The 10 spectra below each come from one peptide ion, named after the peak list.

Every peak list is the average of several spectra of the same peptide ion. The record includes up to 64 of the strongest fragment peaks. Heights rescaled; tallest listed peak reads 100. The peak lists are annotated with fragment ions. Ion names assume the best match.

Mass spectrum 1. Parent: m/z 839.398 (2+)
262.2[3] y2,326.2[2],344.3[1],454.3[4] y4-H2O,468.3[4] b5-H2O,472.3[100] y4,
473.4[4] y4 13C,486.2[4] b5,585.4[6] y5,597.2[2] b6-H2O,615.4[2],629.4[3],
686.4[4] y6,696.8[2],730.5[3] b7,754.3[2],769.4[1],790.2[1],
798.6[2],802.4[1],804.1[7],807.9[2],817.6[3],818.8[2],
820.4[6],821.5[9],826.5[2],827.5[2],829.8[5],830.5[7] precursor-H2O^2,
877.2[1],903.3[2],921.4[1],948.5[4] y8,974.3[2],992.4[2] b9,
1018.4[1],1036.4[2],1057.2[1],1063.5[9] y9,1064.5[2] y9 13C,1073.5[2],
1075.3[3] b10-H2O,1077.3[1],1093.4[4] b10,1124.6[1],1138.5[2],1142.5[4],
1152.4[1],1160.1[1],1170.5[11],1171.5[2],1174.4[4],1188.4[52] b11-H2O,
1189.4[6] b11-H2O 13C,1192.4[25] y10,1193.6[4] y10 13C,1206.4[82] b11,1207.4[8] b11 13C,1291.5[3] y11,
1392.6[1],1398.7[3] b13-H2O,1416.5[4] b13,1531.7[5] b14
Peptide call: GLDTVEDDM[Oxidation]TLPLDK
ID confidence: 99%
Could also be: -
Monoisotopic mass: 1676.7815 Da | Backbone bonds with an ion: 9 of 14 | Protein match: Squalene synthase (erg9, P36596) | Position in protein: 73-87 | Protein's organism: Schizosaccharomyces pombe

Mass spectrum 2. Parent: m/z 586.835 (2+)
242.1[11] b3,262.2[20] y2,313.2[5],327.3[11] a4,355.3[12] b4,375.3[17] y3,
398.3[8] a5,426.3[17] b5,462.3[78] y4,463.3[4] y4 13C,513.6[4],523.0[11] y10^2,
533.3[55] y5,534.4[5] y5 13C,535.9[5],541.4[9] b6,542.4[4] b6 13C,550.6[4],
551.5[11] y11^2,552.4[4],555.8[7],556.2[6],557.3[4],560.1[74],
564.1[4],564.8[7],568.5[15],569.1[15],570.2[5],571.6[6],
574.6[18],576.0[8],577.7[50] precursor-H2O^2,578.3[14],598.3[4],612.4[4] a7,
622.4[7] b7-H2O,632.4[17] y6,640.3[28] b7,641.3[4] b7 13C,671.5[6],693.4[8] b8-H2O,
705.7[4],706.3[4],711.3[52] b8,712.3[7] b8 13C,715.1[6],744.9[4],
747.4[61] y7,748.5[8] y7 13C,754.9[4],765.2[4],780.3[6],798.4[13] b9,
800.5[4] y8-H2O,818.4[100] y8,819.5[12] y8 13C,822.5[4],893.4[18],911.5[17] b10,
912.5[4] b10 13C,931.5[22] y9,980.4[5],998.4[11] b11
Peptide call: AGLIADVASLSR
ID confidence: 99%
Could also be: -
Monoisotopic mass: 1171.6561 Da | Backbone bonds with an ion: 11 of 11 | Protein match: Aminopeptidase 1 (ape1, Q9USX1) | Position in protein: 580-591 | Protein's organism: Schizosaccharomyces pombe

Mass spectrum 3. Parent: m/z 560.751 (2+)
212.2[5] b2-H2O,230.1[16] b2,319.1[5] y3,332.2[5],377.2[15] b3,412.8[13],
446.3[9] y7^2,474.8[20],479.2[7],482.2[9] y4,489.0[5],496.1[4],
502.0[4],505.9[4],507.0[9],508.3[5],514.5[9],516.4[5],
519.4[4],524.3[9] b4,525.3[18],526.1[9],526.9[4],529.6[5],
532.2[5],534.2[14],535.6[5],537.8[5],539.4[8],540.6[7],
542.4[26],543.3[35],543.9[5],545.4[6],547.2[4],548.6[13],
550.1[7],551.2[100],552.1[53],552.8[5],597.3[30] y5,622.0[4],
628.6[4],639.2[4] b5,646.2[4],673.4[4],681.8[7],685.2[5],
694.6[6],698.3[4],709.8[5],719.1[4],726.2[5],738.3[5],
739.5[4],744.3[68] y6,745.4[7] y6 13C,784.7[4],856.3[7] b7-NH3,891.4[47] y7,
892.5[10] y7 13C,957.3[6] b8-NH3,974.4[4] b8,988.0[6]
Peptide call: DNFFDYATK
ID confidence: 99%
Could also be: -
Monoisotopic mass: 1119.4873 Da | Backbone bonds with an ion: 6 of 8 | Protein match: Pre-mRNA-splicing factor cwf11 (cwf11, O94508) | Position in protein: 905-913 | Protein's organism: Schizosaccharomyces pombe

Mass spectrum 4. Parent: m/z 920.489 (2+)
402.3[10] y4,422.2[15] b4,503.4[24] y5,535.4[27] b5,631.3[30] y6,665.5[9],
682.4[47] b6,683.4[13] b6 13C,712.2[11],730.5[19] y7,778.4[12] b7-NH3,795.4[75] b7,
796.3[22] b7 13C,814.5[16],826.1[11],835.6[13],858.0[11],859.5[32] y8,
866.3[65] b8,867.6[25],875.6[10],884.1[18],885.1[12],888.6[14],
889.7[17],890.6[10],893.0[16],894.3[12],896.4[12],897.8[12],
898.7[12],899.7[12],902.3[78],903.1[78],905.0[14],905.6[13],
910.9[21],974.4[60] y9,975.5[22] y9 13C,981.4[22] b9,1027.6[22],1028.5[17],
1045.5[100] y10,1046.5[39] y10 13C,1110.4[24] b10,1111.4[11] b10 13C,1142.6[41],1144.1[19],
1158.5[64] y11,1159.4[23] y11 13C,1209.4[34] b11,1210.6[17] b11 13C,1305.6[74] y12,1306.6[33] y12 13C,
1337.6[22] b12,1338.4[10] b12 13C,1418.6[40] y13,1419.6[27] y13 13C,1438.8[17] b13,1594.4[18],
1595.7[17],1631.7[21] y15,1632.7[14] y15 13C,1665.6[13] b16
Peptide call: AHNVLFIADEVQTGVAR
ID confidence: 99%
Could also be: -
Monoisotopic mass: 1838.9639 Da | Backbone bonds with an ion: 12 of 16 | Protein match: Ornithine aminotransferase car2 (car2, Q9P7L5) | Position in protein: 238-254 | Protein's organism: Schizosaccharomyces pombe

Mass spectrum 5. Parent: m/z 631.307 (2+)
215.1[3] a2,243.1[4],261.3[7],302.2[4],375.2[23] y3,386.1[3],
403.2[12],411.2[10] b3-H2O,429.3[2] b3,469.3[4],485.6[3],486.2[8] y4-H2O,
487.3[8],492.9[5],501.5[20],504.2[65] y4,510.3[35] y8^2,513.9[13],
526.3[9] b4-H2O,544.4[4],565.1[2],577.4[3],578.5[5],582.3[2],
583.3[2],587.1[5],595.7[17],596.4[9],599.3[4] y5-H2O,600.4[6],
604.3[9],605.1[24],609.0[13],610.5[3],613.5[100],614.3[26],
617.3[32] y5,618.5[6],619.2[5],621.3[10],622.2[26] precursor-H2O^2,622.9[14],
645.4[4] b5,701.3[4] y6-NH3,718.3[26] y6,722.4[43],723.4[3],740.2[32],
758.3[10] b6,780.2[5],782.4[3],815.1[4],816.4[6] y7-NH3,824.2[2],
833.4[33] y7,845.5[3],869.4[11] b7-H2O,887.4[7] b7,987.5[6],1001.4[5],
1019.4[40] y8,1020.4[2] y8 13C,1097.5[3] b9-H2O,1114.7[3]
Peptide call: EIWDTIENNK
ID confidence: 99%
Could also be: -
Monoisotopic mass: 1260.5986 Da | Backbone bonds with an ion: 6 of 9 | Protein match: Protein sey1 (sey1, Q9UTE0) | Position in protein: 266-275 | Protein's organism: Schizosaccharomyces pombe

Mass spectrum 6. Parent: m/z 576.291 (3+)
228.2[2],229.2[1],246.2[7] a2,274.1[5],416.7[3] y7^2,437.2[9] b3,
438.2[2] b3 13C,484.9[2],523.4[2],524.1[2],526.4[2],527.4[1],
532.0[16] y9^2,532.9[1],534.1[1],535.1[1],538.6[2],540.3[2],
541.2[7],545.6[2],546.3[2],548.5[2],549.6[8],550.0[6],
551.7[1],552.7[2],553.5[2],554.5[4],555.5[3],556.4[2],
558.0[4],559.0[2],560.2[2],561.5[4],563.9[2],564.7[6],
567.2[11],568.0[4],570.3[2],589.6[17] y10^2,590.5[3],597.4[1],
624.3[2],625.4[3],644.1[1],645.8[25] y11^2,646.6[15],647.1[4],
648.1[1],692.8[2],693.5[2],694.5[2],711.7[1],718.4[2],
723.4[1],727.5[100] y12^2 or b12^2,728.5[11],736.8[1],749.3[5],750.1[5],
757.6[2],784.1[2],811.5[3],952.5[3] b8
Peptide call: C[Carbamidomethyl]LYIDTEGTFRPVR
ID confidence: 99%
Could also be: -
Monoisotopic mass: 1725.8508 Da | Backbone bonds with an ion: 5 of 13 | Protein match: DNA repair protein rhp51 (rhp51, P36601) | Position in protein: 179-192 | Protein's organism: Schizosaccharomyces pombe

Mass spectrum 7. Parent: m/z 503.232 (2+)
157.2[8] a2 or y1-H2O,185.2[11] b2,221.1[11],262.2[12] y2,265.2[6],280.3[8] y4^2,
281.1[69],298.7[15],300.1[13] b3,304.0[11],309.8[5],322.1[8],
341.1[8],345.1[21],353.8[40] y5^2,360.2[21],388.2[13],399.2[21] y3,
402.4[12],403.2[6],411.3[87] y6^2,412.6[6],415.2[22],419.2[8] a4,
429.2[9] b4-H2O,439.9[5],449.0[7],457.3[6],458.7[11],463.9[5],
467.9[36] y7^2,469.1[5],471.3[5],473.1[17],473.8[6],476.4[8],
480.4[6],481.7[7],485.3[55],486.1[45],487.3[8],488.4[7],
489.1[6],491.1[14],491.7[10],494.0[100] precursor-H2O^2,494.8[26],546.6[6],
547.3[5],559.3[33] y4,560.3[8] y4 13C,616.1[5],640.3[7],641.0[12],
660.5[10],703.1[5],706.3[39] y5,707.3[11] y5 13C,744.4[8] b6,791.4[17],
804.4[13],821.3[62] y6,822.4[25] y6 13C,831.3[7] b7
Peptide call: ALDFC[Carbamidomethyl]HSR
ID confidence: 99%
Could also be: -
Monoisotopic mass: 1004.4498 Da | Backbone bonds with an ion: 7 of 7 | Protein match: Casein kinase II subunit alpha (cka1, P40231) | Position in protein: 147-154 | Protein's organism: Schizosaccharomyces pombe

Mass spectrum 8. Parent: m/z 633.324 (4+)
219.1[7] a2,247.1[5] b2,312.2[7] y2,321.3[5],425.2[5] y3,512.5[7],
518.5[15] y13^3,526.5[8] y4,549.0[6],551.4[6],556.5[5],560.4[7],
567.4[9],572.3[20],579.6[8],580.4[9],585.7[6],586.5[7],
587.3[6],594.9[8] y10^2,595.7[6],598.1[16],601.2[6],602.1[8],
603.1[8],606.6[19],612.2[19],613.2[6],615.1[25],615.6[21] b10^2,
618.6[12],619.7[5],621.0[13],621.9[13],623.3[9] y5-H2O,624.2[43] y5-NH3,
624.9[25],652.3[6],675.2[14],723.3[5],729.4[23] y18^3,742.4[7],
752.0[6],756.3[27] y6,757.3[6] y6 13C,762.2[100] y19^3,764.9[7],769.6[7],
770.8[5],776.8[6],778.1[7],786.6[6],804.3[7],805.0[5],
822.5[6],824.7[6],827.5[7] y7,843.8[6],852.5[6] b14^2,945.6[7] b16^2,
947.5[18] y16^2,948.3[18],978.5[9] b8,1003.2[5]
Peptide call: FVVYKPEDNHLLTFADDTIHR
ID confidence: 99%
Could also be: -
Monoisotopic mass: 2529.2652 Da | Backbone bonds with an ion: 12 of 20 | Protein match: Pre-mRNA-splicing factor prp12 (prp12, Q9UTT2) | Position in protein: 1001-1021 | Protein's organism: Schizosaccharomyces pombe

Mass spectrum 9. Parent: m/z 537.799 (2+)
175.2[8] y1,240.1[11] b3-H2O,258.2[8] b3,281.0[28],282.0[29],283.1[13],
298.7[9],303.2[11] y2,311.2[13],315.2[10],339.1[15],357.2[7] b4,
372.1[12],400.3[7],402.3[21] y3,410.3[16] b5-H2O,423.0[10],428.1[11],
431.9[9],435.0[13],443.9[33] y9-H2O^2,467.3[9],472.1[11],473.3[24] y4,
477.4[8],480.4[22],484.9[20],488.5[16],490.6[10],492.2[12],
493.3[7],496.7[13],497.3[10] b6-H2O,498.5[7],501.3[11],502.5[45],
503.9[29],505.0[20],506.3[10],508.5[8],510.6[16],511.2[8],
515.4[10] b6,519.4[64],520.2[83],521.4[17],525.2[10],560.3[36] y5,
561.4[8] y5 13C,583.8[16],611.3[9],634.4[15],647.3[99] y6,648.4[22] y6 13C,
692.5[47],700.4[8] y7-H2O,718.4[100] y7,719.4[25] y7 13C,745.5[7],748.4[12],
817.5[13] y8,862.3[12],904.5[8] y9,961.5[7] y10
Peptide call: IGSVASSAVQR
ID confidence: 99%
Could also be: -
Monoisotopic mass: 1073.5829 Da | Backbone bonds with an ion: 10 of 10 | Protein match: Uncharacterized protein C21C3.14c (SPBC21C3.14c, Q9P7L0) | Position in protein: 502-512 | Protein's organism: Schizosaccharomyces pombe

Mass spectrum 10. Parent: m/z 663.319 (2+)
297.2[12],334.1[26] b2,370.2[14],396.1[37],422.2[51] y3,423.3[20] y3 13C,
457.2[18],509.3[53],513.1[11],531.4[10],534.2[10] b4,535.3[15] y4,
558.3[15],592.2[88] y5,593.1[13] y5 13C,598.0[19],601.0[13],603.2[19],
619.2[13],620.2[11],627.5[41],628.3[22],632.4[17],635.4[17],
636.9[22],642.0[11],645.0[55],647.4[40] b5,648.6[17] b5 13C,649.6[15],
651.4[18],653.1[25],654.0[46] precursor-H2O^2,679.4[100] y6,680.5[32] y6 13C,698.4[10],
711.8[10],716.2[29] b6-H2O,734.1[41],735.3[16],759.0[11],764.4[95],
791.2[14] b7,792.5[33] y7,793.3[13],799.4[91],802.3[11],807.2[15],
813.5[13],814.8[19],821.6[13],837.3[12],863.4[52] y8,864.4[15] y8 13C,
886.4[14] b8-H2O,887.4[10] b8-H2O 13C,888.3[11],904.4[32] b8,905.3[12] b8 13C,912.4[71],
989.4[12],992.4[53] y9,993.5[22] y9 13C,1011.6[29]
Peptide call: FWEALSGIC[Carbamidomethyl]SR
ID confidence: 99%
Could also be: -
Monoisotopic mass: 1324.6234 Da | Backbone bonds with an ion: 7 of 10 | Protein match: Target of rapamycin complex subunit wat1 (pop3, O74184) | Position in protein: 24-34 | Protein's organism: Schizosaccharomyces pombe

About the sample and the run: Source species: Schizosaccharomyces pombe. The fragmentation method was CID. Fragment m/z values are accurate only to about 0.5.